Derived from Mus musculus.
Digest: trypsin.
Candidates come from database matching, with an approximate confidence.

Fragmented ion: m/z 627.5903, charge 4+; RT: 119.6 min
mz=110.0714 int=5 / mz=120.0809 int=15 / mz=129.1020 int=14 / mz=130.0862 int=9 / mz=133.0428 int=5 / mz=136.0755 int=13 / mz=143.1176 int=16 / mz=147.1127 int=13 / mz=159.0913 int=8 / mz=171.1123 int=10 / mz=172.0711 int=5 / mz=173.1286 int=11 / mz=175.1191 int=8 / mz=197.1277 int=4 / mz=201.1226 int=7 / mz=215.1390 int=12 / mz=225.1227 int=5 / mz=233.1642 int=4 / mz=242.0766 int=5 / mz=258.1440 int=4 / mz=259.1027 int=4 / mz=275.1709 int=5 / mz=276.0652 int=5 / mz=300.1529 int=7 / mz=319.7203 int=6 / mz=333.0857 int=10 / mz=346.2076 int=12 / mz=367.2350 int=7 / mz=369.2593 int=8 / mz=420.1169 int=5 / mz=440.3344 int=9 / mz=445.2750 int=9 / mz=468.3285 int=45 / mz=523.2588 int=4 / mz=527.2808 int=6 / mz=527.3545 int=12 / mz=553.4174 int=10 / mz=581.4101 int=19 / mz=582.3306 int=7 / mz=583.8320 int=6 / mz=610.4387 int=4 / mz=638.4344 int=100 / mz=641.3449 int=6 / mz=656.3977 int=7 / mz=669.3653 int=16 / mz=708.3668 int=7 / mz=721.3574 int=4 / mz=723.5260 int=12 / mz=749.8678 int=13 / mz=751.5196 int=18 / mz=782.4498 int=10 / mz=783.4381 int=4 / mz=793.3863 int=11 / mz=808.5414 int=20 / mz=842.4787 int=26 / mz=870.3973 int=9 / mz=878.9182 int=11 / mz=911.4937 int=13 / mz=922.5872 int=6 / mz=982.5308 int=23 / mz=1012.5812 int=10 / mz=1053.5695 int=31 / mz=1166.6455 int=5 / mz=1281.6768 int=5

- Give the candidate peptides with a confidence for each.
  #1 RVLVIGLGNSGC[+57.0215]DIAAELSHVAQK | very strong

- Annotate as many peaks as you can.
  638.43 (b6), 468.33 (b4), 1053.57 (y10), 982.53 (y9), 808.54 (b8), 581.41 (b5), 751.52 (b7), 143.12 (internal IG-CO), 669.37 (y6), 120.08 (b2-NH3^2), 129.10 (y1-H2O), 749.87 (y14^2), 147.11 (y1), 911.49 (y8), 346.21 (y3), 723.53 (a7), 878.92 (y17^2), 173.13 (internal LS-CO), 793.39 (y15^2), 171.11 (internal IG), 333.09 (internal GC[+57.0215]D), 782.45 (y7), 553.42 (a5), 870.40 (y17-NH3^2), 445.28 (y4), 440.33 (a4), 130.09 (y1-NH3), 369.26 (b3), 582.33 (y5), 201.12 (internal LS), 641.34 (y12^2), 922.59 (b9), 583.83 (y11^2), 319.72 (b6^2), 527.28 (y10^2), 110.07 (H immonium), 1281.68 (y12), 420.12 (internal SGC[+57.0215]D), 1166.65 (y11), 275.17 (y2), 276.07 (internal C[+57.0215]D), 172.07 (internal GN), 133.04 (C(cam) immonium), 259.10 (internal GNS), 610.44 (a6), 721.36 (y13^2), 258.14 (y2-NH3)
Further peaks fit a co-eluting peptide: ELGIWEPLAVK, 2+, precursor 627.86. Ions: 300.15 (b3), 527.35 (y5), 656.40 (y6), 842.48 (y7), 1012.58 (y9)